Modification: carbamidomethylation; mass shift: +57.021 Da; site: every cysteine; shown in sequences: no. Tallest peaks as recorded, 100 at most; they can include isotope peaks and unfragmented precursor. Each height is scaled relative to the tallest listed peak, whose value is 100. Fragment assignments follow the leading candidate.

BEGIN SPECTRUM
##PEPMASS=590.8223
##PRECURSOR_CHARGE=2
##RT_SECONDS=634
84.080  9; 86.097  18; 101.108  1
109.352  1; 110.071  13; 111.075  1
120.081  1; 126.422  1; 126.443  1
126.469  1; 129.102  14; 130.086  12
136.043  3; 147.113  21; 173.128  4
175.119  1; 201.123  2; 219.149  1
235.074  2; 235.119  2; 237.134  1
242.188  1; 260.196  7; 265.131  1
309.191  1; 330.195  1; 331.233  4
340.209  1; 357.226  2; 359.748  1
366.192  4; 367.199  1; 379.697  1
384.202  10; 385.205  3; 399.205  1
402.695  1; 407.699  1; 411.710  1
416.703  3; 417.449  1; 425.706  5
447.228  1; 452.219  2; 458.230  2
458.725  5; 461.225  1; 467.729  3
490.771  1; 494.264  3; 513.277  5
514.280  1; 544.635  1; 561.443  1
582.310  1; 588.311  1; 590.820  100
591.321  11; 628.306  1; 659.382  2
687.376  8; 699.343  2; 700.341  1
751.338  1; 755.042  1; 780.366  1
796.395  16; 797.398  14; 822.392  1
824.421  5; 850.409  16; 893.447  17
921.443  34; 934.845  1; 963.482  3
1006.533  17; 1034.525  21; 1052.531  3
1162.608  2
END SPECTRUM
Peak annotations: 147.11 y1+ +K, 260.20 y2+ +L, 331.23 y3+ +A, 494.26 y4+ +M(+31.99), 384.20 y7++ +SSV, 824.42 y8+ +G, 201.12 b2+ +SL, 357.23 b3+ +R, 588.31 b6+ +GSS, 687.38 b7+ +V, 850.41 b8+ +M(+31.99), 425.71 b8++, 921.44 b9+ +A, 461.23 b9++, 1034.53 b10+ +L, 129.10 y1-H2O+, 130.09 y1-NH3+, 242.19 y2-H2O+, 963.48 y9-NH3+, 416.70 b8-H2O++, 452.22 b9-H2O++, 173.13 a2+, 659.38 a7+, 893.45 a9+, 1006.53 a10+, 582.31 prec-NH3++, 590.82 prec++, 235.07 internal M(+31.99)A, 447.23 internal VM(+31.99)AL, 84.08 imm K-NH3, 86.10 imm L/I, 101.11 imm K, 591.32 prec++ M+1
Possible peptides:
1) SLRGSSVM(+31.99)ALK - high, 90%
Theoretical neutral mass: 1179.6282 Da
Share of listed intensity explained: 78%
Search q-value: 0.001
Protein: TATA-binding protein interacting (TIP20) domain-containing protein (SMACR_07972, A0A8S8ZMD9)
Protein positions: 782-792
Organism: Sordaria macrospora
Residues whose order the peaks leave open: S1-L2

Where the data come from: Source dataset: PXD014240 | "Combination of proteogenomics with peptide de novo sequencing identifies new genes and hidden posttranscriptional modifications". organism=Sordaria macrospora. Conditions of this sample: strain: R19027 (wild type); genotype: wild type; genome: PRJNA391581; material: mycelium; time: 7 days; medium: BMM liquid medium; method: trypsin digestion, pH 8. Protease used: trypsin.